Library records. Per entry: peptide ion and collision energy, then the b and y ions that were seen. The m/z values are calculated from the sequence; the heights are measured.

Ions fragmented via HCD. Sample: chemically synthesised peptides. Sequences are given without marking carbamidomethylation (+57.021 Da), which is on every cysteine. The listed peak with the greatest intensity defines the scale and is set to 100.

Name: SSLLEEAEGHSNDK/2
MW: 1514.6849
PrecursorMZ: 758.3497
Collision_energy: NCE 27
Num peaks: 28
147.1128 18 y1
175.0713 6 b2
262.1397 8 y2
288.1554 52 b3
376.1827 6 y3
401.2395 20 b4
463.2147 29 y4
493.7123 3 y9 2+
530.2820 13 b5
558.2336 12 y10 2+
600.2736 13 y5
614.7756 40 y11 2+
657.2951 40 y6
659.3246 8 b6
671.3177 36 y12 2+
714.8337 8 y13 2+
730.3618 8 b7
786.3376 31 y7
857.3748 49 y8
859.4044 3 b8
986.4174 72 y9
1053.4847 10 b10
1115.4600 100 y10
1140.5167 5 b11
1228.5441 39 y11
1254.5597 4 b12
1341.6281 5 y12
1369.5867 10 b13

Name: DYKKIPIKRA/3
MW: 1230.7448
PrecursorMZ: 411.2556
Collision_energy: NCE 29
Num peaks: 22
187.6292 1 y3 2+
244.1712 1 y4 2+
246.1561 3 y2
268.1474 1 b4 2+
279.0975 5 b2
292.6976 100 y5 2+
324.6894 9 b5 2+
349.2396 18 y6 2+
374.2510 44 y3
407.1925 3 b3
413.2871 26 y7 2+
429.7578 2 b7 2+
477.3346 60 y8 2+
487.3351 21 y4
493.8053 1 b8 2+
535.2875 8 b4
558.8662 5 y9 2+
584.3879 62 y5
648.3715 9 b5
697.4719 7 y6
745.4243 1 b6
825.5669 3 y7

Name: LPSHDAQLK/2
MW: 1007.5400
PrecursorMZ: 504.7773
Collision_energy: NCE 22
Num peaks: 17
147.1128 7 y1
211.1441 9 b2
260.1969 2 y2
298.1761 2 b3
356.1928 3 y6 2+
375.1825 1 b7 2+
399.7089 21 y7 2+
435.2350 1 b4
448.2352 100 y8 2+
459.2926 6 y4
550.2620 5 b5
574.3195 5 y5
711.3784 6 y6
749.3577 7 b7
798.4105 23 y7
862.4418 7 b8
895.4632 7 y8

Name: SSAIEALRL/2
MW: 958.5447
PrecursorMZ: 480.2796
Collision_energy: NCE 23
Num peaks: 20
132.1019 2 y1
175.0713 20 b2
246.1084 34 b3
288.2030 8 y2
301.1870 1 y5 2+
357.7291 11 y6 2+
359.1925 18 b4
393.2476 9 y7 2+
401.2871 12 y3
414.7323 10 b8 2+
436.7636 3 y8 2+
472.3242 36 y4
488.2351 5 b5
559.2722 3 b6
601.3668 100 y5
672.3563 1 b7
714.4509 35 y6
785.4880 27 y7
828.4574 2 b8
872.5200 2 y8

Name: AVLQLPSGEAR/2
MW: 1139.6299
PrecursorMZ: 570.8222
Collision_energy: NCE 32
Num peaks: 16
171.1128 16 b2
175.1190 4 y1
246.1561 7 y2
284.1969 10 b3
308.6561 5 y6 2+
365.1981 2 y7 2+
412.2554 9 b4
429.2274 1 y8 2+
432.2201 1 y4
485.7694 1 y9 2+
519.2521 3 y5
525.3395 3 b5
616.3049 100 y6
729.3890 32 y7
857.4476 17 y8
970.5316 10 y9

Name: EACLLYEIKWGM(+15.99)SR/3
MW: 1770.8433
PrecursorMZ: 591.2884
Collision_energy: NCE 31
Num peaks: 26
175.1190 6 y1
201.0870 11 b2
262.1510 3 y2
326.6472 1 y5 2+
361.1176 12 b3
390.6947 21 y6 2+
409.1864 3 y3
447.2367 25 y7 2+
466.2079 33 y4
474.2017 2 b4
511.7580 20 y8 2+
587.2858 1 b5
593.2897 96 y9 2+
649.8317 100 y10 2+
652.2872 63 y5
682.3394 1 b11 2+
706.3738 48 y11 2+
750.3491 1 b6
755.8571 51 b12 2+
780.3821 30 y6
786.3891 28 y12 2+
821.9077 4 y13 2+
893.4662 14 y7
1022.5088 9 y8
1185.5721 5 y9
1298.6561 2 y10

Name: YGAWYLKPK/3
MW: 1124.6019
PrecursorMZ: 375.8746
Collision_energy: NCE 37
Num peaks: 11
147.1128 18 y1
221.0921 13 b2
244.1656 100 y2
292.1292 4 b3
324.7076 1 y5 2+
372.2605 20 y3
417.7473 1 y6 2+
478.2085 2 b4
485.3446 11 y4
648.4079 16 y5
834.4872 1 y6

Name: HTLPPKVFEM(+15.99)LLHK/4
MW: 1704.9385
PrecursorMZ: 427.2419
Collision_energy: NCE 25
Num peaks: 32
147.1128 92 y1
225.1290 6 b4 2+
239.1139 53 b2
273.6554 6 b5 2+
284.1717 54 y2
329.1913 24 y5 2+
337.7029 14 b6 2+
344.8564 6 y8 3+
350.5308 9 b9 3+
352.1979 100 b3
387.2371 13 b7 2+
397.2558 60 y3
399.5426 15 b10 3+
449.2507 29 b4
452.2566 37 y11 3+
460.7713 28 b8 2+
467.2468 34 y7 2+
510.3398 40 y4
516.7809 61 y8 2+
520.6183 18 b13 3+
525.2925 63 b9 2+
546.3035 8 b5
580.8284 32 y9 2+
598.8102 29 b10 2+
629.3549 67 y10 2+
655.3523 15 b11 2+
657.3752 19 y5
674.3984 7 b6
677.8812 33 y11 2+
786.4178 7 y6
933.4863 9 y7
1032.5547 11 y8

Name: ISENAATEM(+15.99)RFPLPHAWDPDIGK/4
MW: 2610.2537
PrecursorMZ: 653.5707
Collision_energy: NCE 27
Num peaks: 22
147.1128 24 y1
201.1234 43 b2
204.1343 33 y2
317.2183 58 y3
444.2089 5 b4
529.2980 100 y5
568.2802 45 y10 2+
586.2831 16 b6
599.3031 6 y15 3+
642.3173 10 y16 3+
644.3250 8 y6
675.9999 12 y17 3+
699.6790 11 y18 3+
723.3580 12 y19 3+
761.3723 28 y20 3+
804.3865 24 y21 3+
830.4043 17 y7
833.3972 56 y22 3+
891.4356 8 b16 2+
898.4510 8 y15 2+
901.4414 26 y8
1135.5531 21 y10